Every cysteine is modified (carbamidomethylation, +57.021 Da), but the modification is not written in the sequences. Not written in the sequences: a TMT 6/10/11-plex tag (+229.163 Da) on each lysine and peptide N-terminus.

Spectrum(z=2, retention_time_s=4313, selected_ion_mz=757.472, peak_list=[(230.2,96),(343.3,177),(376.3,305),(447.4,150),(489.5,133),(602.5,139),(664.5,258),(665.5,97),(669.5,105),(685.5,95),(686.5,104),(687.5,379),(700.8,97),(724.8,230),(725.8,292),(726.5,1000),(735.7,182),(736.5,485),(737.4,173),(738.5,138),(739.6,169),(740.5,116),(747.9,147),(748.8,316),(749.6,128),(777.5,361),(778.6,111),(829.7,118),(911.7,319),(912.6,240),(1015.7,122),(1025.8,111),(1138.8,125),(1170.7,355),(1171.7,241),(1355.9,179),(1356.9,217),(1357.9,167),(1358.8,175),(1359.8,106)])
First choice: PTAGENILLK
ID confidence: 99%
Alternatives: nothing close
Calculated monoisotopic mass: 1512.9281 Da | Matched intensity: 24% | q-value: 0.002 | Termini: one end was not made by the enzyme | Residues whose order the peaks leave open: P1-A3, G4-E5, N6-I7
Annotated peaks:
1170.7	y9-NH3
748.8	prec-H2O²⁺
376.3	y1
1171.7	y9-NH3 13C
602.5	y3
489.5	y2
1138.8	b9
1015.7	y7
829.7	y5
1025.8	b8
685.5	b5

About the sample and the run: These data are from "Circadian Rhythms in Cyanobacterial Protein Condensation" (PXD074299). Sample: Synechococcus elongatus PCC 7942 = FACHB-805. Sample conditions: strain: PCC 7942; time: dusk; extract: insoluble pellet fraction. Digestion of the proteins employed trypsin. Peptides were fragmented with CID and the spectra were recorded on Orbitrap Fusion Lumos. The fragment scans are low resolution (about ±0.5 m/z).